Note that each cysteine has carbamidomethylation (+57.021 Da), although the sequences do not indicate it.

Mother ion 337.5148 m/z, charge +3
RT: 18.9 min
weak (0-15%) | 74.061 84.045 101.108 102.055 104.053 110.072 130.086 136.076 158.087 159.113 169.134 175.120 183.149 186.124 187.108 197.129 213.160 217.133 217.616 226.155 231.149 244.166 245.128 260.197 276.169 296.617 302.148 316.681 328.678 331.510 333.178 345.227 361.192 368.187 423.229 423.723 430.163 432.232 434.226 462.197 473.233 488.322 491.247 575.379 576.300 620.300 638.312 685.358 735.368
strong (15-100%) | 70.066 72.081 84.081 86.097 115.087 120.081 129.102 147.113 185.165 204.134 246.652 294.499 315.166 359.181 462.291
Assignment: FKPFGTEGK, confident
Formula: C48H71N11O13
Monoisotopic mass: 1009.5233 Da
Intensity explained: 62%
Backbone bonds with an ion: 8 of 8
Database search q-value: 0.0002
Protein match: Calreticulin (PSYICH_LOCUS3617, A0A9P0CJQ3)
Taxon: Psylliodes chrysocephalus
Marked peaks:
m/z 147.113: y1
m/z 74.061: y1^2+
m/z 204.134: y2
m/z 333.178: y3
m/z 434.226: y4
m/z 217.616: y4^2+
m/z 491.247: y5
m/z 638.312: y6
m/z 735.368: y7
m/z 368.187: y7^2+
m/z 432.232: y8^2+
m/z 276.169: b2
m/z 129.102: y1-18
m/z 130.086: y1-17
m/z 186.124: y2-18
m/z 187.108: y2-17
m/z 315.166: y3-18
m/z 158.087: y3-18^2+
m/z 473.233: y5-18
m/z 620.300: y6-18
m/z 359.181: y7-18^2+
m/z 423.229: y8-18^2+
m/z 423.723: y8-17^2+
m/z 345.227: a3
m/z 331.510: parent-18^3+
m/z 217.133: int. PF-28
m/z 226.155: int. KP
m/z 245.128: int. PF
m/z 302.148: int. PFG
m/z 70.066: imm. P
m/z 84.045: imm. E-18
m/z 84.081: imm. K-17
m/z 101.108: imm. K
m/z 102.055: imm. E
m/z 120.081: imm. F

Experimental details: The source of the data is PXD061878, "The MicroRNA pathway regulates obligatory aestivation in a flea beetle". Source organism: Psylliodes chrysocephalus. Sample conditions: material: whole body, adult females (pool of 4). Enzyme used for proteolysis: trypsin. Instrument: Q Exactive (fragmentation by HCD).